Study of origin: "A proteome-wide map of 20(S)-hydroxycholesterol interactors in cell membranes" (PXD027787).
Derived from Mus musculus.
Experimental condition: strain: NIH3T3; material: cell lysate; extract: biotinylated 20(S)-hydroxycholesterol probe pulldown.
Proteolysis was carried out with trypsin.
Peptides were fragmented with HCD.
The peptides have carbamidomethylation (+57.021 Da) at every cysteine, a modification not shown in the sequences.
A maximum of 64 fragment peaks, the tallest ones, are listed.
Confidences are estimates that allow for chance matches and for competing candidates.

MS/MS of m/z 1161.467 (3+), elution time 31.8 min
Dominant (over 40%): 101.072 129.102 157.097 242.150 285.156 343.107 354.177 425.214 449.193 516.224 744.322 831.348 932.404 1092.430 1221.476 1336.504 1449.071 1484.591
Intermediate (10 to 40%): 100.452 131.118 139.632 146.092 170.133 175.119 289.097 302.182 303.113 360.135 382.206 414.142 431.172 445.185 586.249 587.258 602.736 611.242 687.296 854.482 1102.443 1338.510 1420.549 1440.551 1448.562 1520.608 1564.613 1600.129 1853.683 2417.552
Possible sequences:
#1 (carb)-IQCAAGYEQSEHNVCQDIDECTSGTHNCR, probability 90%
PTMs: carbamylation on the N-terminus; Molecular formula: C135H208N46O55S4; Explained intensity: 64%; Bond coverage: 17 of 28; Source protein: EGF-containing fibulin-like extracellular matrix protein 1 (Efemp1, Q8BPB5); Location: 157-185; Stretches of unproven order: G6-Y7, E8-Q16, D17-I18, N27-C28
Peaks accounted for:
- b2, 285.156
- b25++, 1449.071
- a1, 129.102
- y11, 1336.504
- y10, 1221.476
- immonium Q, 101.072
- b4, 516.224
- y7, 831.348
- y8, 932.404
- y3, 449.193
- b1, 157.097
- y6, 744.322
- y9, 1092.430
- b3, 445.185
- QC internal, 289.097
- QCA internal, 360.135
- b5, 587.258
- y4, 586.249
- y10++, 611.242
- CAA internal, 303.113
- y1, 175.119
- y24++, 1448.562
- b25-NH3++, 1440.551
- y13, 1564.613
- y10-NH3++, 602.736
- y22++, 1338.510
- y5, 687.296
- QCAA internal, 431.172